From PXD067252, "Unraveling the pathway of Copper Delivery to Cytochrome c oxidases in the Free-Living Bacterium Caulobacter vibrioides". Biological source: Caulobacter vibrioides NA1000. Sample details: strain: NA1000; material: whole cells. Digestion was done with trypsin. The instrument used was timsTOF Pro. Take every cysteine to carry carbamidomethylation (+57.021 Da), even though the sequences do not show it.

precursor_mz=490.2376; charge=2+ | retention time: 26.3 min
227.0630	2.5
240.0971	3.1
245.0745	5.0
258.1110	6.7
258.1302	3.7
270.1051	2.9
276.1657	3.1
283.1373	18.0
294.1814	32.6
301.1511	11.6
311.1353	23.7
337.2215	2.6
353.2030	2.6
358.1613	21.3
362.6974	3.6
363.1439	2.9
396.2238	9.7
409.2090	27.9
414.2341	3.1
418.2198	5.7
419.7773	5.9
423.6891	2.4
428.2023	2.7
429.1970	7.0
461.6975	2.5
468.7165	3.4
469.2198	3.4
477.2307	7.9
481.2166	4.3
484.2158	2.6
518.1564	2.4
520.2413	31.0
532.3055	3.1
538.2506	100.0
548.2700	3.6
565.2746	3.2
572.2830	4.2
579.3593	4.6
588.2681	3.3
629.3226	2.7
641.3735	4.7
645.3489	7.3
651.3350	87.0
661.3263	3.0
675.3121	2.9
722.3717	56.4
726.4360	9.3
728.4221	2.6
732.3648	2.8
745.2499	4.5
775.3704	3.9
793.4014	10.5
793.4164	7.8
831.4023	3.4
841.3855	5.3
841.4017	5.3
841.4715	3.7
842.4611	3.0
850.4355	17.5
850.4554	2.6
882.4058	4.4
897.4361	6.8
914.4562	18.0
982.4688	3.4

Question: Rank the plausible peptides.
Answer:
  EGAAIEDFK, 0.99

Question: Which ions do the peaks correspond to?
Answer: {"y4": 538.2506, "y5": 651.3350, "y6": 722.3717, "y2": 294.1814, "y4-H2O": 520.2413, "y3": 409.2090, "b4-H2O": 311.1353, "IED internal": 358.1613, "y8": 850.4355, "y7": 793.4164, "AIED internal": 429.1970, "b3": 258.1110, "b3-H2O": 240.0971}

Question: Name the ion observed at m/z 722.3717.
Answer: At m/z 722.3717: y6, corresponding to the last 6 residues (AIEDFK), charge 1+.

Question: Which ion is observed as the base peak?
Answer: The peak at m/z 538.2506 is y4: the last 4 residues (EDFK), charge 1+.